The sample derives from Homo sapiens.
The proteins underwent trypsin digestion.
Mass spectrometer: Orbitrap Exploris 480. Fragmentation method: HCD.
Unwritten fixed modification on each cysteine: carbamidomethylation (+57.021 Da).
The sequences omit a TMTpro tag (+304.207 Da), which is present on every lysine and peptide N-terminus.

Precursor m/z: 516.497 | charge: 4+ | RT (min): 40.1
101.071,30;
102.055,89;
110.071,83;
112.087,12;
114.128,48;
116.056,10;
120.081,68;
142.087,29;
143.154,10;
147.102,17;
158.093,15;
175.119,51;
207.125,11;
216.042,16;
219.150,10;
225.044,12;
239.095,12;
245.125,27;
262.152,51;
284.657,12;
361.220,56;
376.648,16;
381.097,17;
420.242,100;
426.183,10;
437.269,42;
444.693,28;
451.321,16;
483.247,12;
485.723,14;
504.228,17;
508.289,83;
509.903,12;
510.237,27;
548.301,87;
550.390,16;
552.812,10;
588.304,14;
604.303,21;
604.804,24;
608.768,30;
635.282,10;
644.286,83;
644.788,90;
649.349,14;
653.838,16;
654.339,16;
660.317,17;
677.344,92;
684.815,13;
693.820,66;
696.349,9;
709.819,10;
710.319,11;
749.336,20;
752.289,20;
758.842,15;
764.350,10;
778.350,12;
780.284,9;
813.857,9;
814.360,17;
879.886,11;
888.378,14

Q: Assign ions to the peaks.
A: 101.071 -> immonium Q, 102.055 -> immonium E, 110.071 -> immonium H, 112.087 -> immonium R-NH3, 120.081 -> immonium F, 158.093 -> y1-NH3, 175.119 -> y1, 216.042 -> immonium Y(ph), 245.125 -> y2-NH3, 262.152 -> y2, 361.220 -> y3, 381.097 -> internal Y[Phospho]H, 420.242 -> b1, 444.693 -> y6++, 508.289 -> y4, 548.301 -> b2, 588.304 -> b8++, 608.768 -> y9++, 635.282 -> y10-H2O++, 644.286 -> y10++, 644.788 -> y10++ M+1, 649.349 -> a3, 660.317 -> b3-NH3, 677.344 -> b3, 684.815 -> y11-H2O++, 693.820 -> y11++, 709.819 -> b9++, 710.319 -> b9++ M+1, 749.336 -> y12-H2O++, 778.350 -> b10++, 813.857 -> y13-NH3++, 814.360 -> y13-NH3++ M+1, 888.378 -> y6

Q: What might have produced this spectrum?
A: DQEVAGRDY[Phospho]HFVSR
Conf.: 0.99

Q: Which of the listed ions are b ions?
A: b1, b2, b3, b8, b9 and b10.